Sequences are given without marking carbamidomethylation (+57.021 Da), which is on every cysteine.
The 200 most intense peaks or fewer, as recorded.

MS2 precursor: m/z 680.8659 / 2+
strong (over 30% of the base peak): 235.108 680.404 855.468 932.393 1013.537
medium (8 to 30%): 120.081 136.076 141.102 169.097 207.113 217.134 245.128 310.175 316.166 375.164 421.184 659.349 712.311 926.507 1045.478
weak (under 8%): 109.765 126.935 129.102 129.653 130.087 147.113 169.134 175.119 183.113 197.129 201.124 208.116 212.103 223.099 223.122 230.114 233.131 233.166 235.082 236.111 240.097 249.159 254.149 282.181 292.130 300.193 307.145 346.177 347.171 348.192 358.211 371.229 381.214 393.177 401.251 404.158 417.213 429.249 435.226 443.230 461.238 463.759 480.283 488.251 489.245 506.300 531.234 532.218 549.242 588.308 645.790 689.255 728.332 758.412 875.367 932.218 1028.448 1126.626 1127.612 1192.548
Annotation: 855.468 y8; 1013.537 y10; 235.108 b2; 207.113 a2; 136.076 imm(Y); 169.097 internal AP; 141.102 internal AP-CO; 926.507 y9; 659.349 y6; 417.213 b4-H2O; 1126.626 y11; 175.119 y1; 183.113 internal IS-H2O; 348.192 b3; 201.124 internal IS; 435.226 b4; 169.134 internal PV-CO; 588.308 y5; 236.111 b2 13C; 489.245 y4; 488.251 b5-H2O; 208.116 a2 13C; 758.412 y7; 463.759 y9++; 197.129 internal PV
Candidate: AYISAPVAVNAER
Confidence: 99%
Mods: none
Calculated mass: 1359.7147 Da
Bonds covered: 9 of 12
From protein: Eukaryotic translation initiation factor 3 subunit F (BJF96_g1488, A0A2J8CRV8)
Protein positions: 163-175
Organism: Verticillium dahliae
Neutral mass: 1359.717 Da
Order taken from the database: A1-Y2, N10-E12

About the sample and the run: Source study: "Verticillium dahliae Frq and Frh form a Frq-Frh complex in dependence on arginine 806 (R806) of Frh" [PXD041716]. The sample was obtained from Verticillium dahliae JR2. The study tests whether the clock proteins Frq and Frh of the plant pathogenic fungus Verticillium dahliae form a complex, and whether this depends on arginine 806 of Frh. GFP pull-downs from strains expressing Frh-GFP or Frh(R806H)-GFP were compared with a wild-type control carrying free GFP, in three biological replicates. Conditions of this sample: strain: JR2; material: mycelium; medium: simulated xylem medium; time: 2 days; extract: GFP pull-down eluate. Digestion protease: trypsin. The instrument used was Q Exactive HF. Multiply charged fragments may be listed at their singly charged m/z, since the data were charge-deconvoluted.